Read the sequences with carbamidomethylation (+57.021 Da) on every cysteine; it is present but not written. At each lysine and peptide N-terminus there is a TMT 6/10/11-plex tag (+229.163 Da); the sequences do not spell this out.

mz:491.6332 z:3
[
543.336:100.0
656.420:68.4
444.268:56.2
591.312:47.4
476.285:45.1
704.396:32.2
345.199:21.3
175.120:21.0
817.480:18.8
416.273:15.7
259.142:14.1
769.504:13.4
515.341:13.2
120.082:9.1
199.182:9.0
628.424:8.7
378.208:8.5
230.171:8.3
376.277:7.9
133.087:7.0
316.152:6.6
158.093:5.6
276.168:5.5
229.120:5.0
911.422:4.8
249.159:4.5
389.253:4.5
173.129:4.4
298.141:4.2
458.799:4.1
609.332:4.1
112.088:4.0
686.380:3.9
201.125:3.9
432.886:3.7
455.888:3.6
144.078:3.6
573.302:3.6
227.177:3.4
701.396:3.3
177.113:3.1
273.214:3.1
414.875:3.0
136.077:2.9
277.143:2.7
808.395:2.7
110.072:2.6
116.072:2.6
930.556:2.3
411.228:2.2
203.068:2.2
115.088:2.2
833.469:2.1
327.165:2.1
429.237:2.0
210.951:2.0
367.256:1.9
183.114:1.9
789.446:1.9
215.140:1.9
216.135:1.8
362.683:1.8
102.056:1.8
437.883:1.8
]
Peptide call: DVVILLDSITR
Chance of being right: 0.99
Next best: none
Formula: C63[13C]4H118N15[15N]O20
Calculated monoisotopic mass: 1471.8813 Da
Share of listed intensity explained: 83%
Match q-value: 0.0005
Organism: Cupriavidus necator
Fragment annotation: 112.088: imm(R-NH3); 158.093: y1-NH3; 173.129: SI-CO internal; 175.120: y1; 183.114: SI-H2O internal; 199.182: IL-CO internal; 201.125: SI internal; 203.068: DS internal; 215.140: IT internal; 227.177: IL internal; 229.120: LD internal; 230.171: whole tag; 259.142: y2-NH3; 276.168: y2; 298.141: LDS-H2O internal; 316.152: LDS internal; 345.199: b1; 389.253: y3; 416.273: a2; 429.237: LLDS internal; 444.268: b2; 476.285: y4; 515.341: a3; 543.336: b3; 573.302: y5-H2O; 591.312: y5; 628.424: a4; 656.420: b4; 686.380: y6-H2O; 704.396: y6; 769.504: b5; 817.480: y7

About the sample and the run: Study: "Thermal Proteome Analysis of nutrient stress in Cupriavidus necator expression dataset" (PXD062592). This sample is of Cupriavidus necator H16 origin. Recorded for this sample: strain: H16; material: cells. Digestion protease: trypsin. Instrument = Q Exactive. Note that fragments of known charge are reported as if singly charged.